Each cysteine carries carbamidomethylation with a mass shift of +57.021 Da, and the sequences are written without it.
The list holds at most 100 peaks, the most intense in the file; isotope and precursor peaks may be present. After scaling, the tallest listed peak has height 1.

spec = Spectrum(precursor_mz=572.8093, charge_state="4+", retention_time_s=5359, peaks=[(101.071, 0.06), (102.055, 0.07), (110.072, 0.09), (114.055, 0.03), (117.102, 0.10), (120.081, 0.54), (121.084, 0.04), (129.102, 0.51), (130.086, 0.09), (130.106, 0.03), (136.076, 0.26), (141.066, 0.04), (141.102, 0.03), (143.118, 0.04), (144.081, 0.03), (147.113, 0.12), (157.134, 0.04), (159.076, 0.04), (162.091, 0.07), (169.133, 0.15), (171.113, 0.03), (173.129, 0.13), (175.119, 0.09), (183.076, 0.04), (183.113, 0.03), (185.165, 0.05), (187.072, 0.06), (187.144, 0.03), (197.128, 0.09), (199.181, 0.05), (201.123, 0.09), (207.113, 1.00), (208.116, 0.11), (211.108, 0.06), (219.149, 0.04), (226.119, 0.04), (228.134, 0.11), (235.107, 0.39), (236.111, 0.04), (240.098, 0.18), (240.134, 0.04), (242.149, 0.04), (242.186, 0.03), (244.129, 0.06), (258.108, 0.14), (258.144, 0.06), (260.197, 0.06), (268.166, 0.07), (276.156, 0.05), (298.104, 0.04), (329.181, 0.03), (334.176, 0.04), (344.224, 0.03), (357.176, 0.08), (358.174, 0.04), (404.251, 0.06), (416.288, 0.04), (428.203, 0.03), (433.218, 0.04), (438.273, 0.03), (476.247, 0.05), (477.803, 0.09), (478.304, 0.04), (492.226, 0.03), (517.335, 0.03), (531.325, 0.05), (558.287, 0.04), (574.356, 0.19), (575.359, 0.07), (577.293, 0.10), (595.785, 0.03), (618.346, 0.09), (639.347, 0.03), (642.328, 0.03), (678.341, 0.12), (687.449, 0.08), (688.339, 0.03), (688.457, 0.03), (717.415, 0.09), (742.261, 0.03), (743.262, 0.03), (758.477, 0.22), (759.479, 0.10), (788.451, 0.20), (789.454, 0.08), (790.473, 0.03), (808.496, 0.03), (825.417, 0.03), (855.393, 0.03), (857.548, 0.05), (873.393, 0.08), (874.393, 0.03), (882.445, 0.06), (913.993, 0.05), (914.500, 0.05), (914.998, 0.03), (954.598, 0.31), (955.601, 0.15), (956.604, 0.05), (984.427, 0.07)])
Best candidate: SFVQGEESNDKIPVALGLKEK
Confidence in the match: 99%
Monoisotopic mass: 2287.2060 Da
Bonds covered: 11 of 20
Protein match: Interleukin-1 beta (IL1B, P01584)
Neutral mass: 2287.208 Da
Assigned peaks:
207.11 → a2
120.08 → immonium F
129.10 → y1-H2O
235.11 → b2
954.60 → y9
758.48 → y7
955.60 → y9+i
147.11 → y1
208.12 → a2+i
759.48 → y7+i
477.80 → y9²⁺
130.09 → y1-NH3
268.17 → int. PVA
102.06 → immonium E
101.07 → immonium Q
404.25 → y3
258.14 → y2-H2O
276.16 → y2
956.60 → y9+2i
914.50 → y17²⁺+i
857.55 → y8
913.99 → y17²⁺
236.11 → b2+i
478.30 → y9²⁺+i
358.17 → int. NDK
121.08 → immonium F+i
334.18 → b3
242.15 → int. ALG
517.34 → y4
130.11 → y1-H2O+i
344.22 → y6²⁺
915.00 → y17²⁺+2i
438.27 → int. PVALG

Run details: Derived from Homo sapiens. Recorded for this sample: material: peripheral blood mononuclear cells; treatment: inflammatory stimulation plus dexamethasone; extract: cytoplasmic proteins. Which fragmentation method? HCD.